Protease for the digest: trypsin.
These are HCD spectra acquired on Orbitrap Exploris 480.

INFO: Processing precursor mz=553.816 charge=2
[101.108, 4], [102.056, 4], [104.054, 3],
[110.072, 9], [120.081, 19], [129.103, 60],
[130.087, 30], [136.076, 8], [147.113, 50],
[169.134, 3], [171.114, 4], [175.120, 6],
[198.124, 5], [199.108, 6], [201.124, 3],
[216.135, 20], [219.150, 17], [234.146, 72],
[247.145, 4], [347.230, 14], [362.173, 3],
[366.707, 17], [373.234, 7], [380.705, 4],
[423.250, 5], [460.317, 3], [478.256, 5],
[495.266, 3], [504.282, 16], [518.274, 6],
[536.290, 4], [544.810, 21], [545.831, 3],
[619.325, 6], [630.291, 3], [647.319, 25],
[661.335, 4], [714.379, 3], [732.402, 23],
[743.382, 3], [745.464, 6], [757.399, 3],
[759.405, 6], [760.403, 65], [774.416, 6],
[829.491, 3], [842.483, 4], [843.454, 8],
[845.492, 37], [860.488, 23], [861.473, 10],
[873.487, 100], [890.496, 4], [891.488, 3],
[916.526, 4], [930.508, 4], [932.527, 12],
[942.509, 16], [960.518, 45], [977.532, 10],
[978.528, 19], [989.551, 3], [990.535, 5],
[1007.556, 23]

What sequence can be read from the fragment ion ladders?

Precursor (2+) at m/z 553.816: neutral mass 1105.617 Da.

The y ions, taken from the C-terminus, build up from water plus a proton (19.018):
y1 147.113: +128.095 = K
y2 234.146: +87.033 = S
y3 347.230: +113.084 = L/I
y4 460.317: +113.087 = L/I
y6 745.464: +285.147 = possibly E + R, or V + W
y7 860.488: +115.024 = D
y8 1007.556: +147.068 = F
The last y ion falls 99.07 short of MH+, which corresponds to V

The b ions, taken from the N-terminus, build up from a proton (1.007):
b2 247.145: +246.138 = possibly F + V
b3 362.173: +115.028 = D
b4 518.274: +156.101 = R
b5 647.319: +129.045 = E
b6 760.403: +113.084 = L/I
b7 873.487: +113.084 = L/I
b8 960.518: +87.031 = S
Step from the final b ion to the whole peptide (MH+ - H2O): 128.10 = K

VFDREILSK is the matched peptide, and its calculated mass is 1105.613 Da. Caveat: nothing in these steps tells L from I.

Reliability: 99%
Labelled peaks: 101.108 K immonium | 102.056 E immonium | 120.081 F immonium | 129.103 y1-H2O | 130.087 y1-NH3 | 147.113 y1 | 201.124 LS internal | 216.135 y2-H2O | 219.150 a2 | 234.146 y2 | 247.145 b2 | 347.230 y3 | 362.173 b3 | 373.234 y6 2+ | 380.705 b6 2+ | 460.317 y4 | 504.282 y8 2+ | 518.274 b4 | 544.810 precursor-H2O 2+ | 619.325 a5 | 630.291 b5-NH3 | 647.319 b5 | 743.382 b6-NH3 | 745.464 y6 | 760.403 b6 | 842.483 y7-H2O | 843.454 y7-NH3 | 845.492 a7 | 860.488 y7 | 873.487 b7 | 932.527 a8 | 942.509 b8-H2O | 960.518 b8 | 989.551 y8-H2O | 990.535 y8-NH3 | 1007.556 y8